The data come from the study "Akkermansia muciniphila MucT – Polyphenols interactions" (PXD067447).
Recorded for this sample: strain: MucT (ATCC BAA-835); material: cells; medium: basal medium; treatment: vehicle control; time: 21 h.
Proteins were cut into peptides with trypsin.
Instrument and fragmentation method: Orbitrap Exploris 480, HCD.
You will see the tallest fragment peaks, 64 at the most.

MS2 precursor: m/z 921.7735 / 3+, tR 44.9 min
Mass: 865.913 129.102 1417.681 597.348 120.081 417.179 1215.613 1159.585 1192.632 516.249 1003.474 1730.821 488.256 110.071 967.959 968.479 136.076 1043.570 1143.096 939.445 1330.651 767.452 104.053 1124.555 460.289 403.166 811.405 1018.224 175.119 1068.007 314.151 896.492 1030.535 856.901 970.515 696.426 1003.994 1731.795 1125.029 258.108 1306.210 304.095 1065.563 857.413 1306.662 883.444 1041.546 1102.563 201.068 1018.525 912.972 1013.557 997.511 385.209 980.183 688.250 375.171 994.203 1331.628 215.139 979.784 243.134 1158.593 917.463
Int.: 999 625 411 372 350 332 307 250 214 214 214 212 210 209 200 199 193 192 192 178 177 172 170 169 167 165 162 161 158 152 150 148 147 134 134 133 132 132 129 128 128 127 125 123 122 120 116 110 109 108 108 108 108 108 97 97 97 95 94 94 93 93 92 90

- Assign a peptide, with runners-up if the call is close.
  LGMDVIEAGFPCISDGDFEAVHTIAR
Conf.: almost certain, 99%

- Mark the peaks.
  y16++ 865.91, y13 1417.68, y5 597.35, imm. F 120.08, b4 417.18, y11 1215.61, b5 516.25, y19++ 1003.47, y16 1730.82, a5 488.26, imm. H 110.07, y18++ 967.96, y9 1043.57, y17++ 939.45, y12 1330.65, y7 767.45, imm. M 104.05, y21++ 1124.56, y4 460.29, GMDV internal 403.17, b8-H2O 811.41, y1 175.12, y20++ 1068.01, y8 896.49, y16-H2O++ 856.90, y6 696.43, EAG internal 258.11, GMD internal 304.10, y16-NH3++ 857.41, PC internal 201.07, TI internal 215.14, IE internal 243.13, y10 1158.59

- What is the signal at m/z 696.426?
  The ion y6 accounts for m/z 696.426: the last 6 residues (VHTIAR), charge 1+.

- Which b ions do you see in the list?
  b4 and b5.

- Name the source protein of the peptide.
  2-isopropylmalate synthase (leuA, B2ULC1), residues 38 to 63.

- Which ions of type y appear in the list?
  y1, y4, y5, y6, y7, y8, y9, y10, y11, y12, y13, y16, y17, y18, y19, y20 and y21.